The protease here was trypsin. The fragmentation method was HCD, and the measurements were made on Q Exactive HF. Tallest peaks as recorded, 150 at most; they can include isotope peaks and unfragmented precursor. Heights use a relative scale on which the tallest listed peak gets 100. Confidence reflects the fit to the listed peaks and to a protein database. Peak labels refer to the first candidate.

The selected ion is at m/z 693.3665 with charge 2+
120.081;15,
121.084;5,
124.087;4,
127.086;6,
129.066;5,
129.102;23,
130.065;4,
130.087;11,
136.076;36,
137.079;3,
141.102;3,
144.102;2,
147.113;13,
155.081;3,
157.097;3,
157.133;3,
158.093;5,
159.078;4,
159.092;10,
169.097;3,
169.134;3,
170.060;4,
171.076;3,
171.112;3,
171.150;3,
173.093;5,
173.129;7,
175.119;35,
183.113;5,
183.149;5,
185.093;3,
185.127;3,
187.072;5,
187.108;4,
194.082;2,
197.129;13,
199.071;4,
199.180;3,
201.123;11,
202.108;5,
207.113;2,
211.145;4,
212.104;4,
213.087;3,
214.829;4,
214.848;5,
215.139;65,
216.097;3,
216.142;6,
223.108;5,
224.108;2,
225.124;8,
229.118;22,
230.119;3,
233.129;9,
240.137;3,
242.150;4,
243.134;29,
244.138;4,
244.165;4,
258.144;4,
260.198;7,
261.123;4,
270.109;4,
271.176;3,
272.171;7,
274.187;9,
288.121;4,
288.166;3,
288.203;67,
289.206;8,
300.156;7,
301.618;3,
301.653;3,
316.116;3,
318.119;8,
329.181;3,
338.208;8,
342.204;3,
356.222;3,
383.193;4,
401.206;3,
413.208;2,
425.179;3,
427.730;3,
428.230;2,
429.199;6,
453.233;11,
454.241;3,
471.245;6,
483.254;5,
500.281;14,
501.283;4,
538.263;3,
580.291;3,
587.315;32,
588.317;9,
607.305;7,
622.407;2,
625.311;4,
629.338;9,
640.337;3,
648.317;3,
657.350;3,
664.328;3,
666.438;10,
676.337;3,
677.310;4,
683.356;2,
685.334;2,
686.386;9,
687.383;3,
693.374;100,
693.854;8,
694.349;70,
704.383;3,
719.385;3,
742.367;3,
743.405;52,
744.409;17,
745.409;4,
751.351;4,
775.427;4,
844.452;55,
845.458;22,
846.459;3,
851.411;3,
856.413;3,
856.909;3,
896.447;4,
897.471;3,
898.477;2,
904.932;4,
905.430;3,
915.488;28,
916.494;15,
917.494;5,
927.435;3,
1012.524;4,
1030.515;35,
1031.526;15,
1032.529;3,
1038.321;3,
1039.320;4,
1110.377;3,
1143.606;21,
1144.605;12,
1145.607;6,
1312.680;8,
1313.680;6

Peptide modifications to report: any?
No modification to report.

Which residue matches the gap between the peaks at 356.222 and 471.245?
Peak-to-peak difference 115.023; matches aspartate (D), residue mass 115.027.

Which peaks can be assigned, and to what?
175.119: y1, 288.203: y2, 500.281: y4, 587.315: y5, 686.386: y6, 743.405: y7, 844.452: y8, 915.488: y9, 1030.515: y10, 1143.606: y11, 243.134: b2, 356.222: b3, 471.245: b4, 158.093: y1-NH3, 271.176: y2-NH3, 483.254: y4-NH3, 897.471: y9-H2O, 225.124: b2-H2O, 338.208: b3-H2O, 453.233: b4-H2O, 215.139: a2, 129.102: int GV-CO, 155.081: int AT-H2O, 157.097: int GV, 159.078: int TG, 169.097: int VS-H2O, 173.093: int AT, 185.093: int SP, 187.072: int DA, 187.108: int VS, 201.123: int LD-CO, 213.087: int PD, 229.118: int LD, 240.137: int TGV-H2O, 258.144: int TGV, 270.109: int DAT-H2O, 288.121: int DAT, 300.156: int LDA, 329.181: int ATGV, 342.204: int ILD, 401.206: int LDAT, 216.142: a2 isotope, 230.119: int LD isotope, 244.138: b2 isotope, 289.206: y2 isotope, 501.283: y4 isotope, 588.317: y5 isotope, 687.383: y6 isotope, 744.409: y7 isotope, 745.409: y7 2nd isotope, 845.458: y8 isotope, 846.459: y8 2nd isotope, 898.477: y9-H2O isotope, 916.494: y9 isotope, 917.494: y9 2nd isotope, 1031.526: y10 isotope, 1032.529: y10 2nd isotope, 1144.605: y11 isotope, 1145.607: y11 2nd isotope

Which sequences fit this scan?
EILDATGVSPDLR (confidence 0.99)

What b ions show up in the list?
b2, b3 and b4.

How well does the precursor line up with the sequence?
The computed m/z is 693.3672; the error is therefore -1.0 ppm.

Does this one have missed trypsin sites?
No site was missed.